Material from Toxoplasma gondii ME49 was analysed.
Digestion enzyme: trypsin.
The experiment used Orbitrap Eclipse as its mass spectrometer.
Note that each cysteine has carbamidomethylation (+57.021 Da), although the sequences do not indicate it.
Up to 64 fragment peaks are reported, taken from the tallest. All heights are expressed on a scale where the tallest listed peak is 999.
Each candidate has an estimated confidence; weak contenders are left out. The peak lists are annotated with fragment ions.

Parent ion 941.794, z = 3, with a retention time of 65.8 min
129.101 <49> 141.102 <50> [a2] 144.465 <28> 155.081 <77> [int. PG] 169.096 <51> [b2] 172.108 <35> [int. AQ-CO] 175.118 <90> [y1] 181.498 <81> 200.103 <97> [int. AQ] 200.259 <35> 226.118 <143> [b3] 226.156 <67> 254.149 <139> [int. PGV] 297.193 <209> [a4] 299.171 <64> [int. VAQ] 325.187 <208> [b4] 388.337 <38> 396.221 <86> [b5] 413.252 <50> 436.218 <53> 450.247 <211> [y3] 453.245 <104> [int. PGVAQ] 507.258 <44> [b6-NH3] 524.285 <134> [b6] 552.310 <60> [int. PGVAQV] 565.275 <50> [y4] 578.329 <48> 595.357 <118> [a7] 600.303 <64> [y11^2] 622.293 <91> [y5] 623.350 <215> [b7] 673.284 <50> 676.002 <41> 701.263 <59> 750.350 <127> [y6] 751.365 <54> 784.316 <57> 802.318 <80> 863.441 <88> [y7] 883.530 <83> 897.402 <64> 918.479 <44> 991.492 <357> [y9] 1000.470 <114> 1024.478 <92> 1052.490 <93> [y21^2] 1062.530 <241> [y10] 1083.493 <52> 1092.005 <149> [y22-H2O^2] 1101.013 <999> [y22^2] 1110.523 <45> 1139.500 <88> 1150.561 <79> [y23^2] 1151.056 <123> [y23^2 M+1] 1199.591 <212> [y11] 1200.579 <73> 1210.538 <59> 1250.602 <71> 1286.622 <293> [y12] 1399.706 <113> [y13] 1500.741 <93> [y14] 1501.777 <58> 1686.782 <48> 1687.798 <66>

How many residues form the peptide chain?
The peptide has 29 residues.

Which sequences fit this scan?
1. APGVAQVPGSGSEGETISHAGALQGDFQR, high